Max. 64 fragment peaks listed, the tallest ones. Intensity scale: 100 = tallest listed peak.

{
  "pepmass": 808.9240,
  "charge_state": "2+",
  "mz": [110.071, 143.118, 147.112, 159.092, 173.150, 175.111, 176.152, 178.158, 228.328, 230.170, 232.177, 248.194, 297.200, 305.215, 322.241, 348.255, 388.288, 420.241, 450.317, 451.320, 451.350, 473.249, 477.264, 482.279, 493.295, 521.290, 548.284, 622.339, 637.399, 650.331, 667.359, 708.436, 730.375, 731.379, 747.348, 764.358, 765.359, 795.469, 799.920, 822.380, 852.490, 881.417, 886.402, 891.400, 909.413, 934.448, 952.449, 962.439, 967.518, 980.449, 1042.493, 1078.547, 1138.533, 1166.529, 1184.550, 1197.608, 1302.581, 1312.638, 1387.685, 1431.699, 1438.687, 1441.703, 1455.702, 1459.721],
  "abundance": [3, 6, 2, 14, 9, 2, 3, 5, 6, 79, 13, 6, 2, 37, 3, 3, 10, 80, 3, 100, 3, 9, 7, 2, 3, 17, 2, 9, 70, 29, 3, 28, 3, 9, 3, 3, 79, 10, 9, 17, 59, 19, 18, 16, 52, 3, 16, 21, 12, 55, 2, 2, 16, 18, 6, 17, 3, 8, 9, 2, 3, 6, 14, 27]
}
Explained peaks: 451.320 -> y1 +K(+304.21) | 637.399 -> y2 +W | 708.436 -> y3 +A | 795.469 -> y4 +S | 852.490 -> y5 +G | 967.518 -> y6 +D | 1197.608 -> y8 +TE | 420.241 -> b1 +(+304.21)-D | 521.290 -> b2 +T | 650.331 -> b3 +E | 765.359 -> b4 +D | 822.380 -> b5 +G | 909.413 -> b6 +S | 980.449 -> b7 +A | 1166.529 -> b8 +W | 1078.547 -> y7-H2O | 747.348 -> b4-H2O | 891.400 -> b6-H2O | 962.439 -> b7-H2O | 493.295 -> a2 | 622.339 -> a3 | 881.417 -> a6 | 952.449 -> a7 | 1138.533 -> a8 | 799.920 -> parent-H2O++ | 159.092 -> immonium W | 305.215 -> whole tag
Sequence: (+304.21)-DTEDGSAWK(+304.21)
ID confidence: confident, 99%
Theoretical neutral mass: 1615.8339 Da | Precursor mass error: -0.3 ppm | Explained intensity: 73% | Bond coverage: 8 of 8 | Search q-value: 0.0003 | Taxon: Homo sapiens | Neutral mass: 1615.833 Da

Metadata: Source organism: Homo sapiens. Conditions of this sample: strain: HepaRG. The peptides come from proteins digested with trypsin.